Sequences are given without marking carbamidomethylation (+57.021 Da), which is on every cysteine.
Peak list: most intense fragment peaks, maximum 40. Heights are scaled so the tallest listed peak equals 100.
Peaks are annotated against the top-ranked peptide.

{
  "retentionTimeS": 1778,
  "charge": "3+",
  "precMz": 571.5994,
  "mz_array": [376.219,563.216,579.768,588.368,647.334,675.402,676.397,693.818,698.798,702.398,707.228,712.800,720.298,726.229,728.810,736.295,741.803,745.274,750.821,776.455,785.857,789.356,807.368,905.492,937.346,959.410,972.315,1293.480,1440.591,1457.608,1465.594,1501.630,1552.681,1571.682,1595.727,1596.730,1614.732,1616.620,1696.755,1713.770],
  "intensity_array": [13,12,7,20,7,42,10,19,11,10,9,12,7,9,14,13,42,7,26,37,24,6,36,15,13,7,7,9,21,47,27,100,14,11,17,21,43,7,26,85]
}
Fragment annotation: 376.219 -> y4 | 588.368 -> y6 | 675.402 -> y7 | 750.821 -> y14(2+) | 776.455 -> y8 | 807.368 -> y15(2+) | 937.346 -> b8
Leading candidate: VLDVEAQETSLVTGAK plus an iron(III) ion in place of three protons (+52.911 Da), site not determined
Chance of being right: 0.40
Neutral mass: 1711.776 Da

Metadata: Taxon: Periconia digitata. Sample conditions: strain: Y3 (CNCM I-4278); material: mycelium. Digestion: trypsin. Data were collected on timsTOF Pro.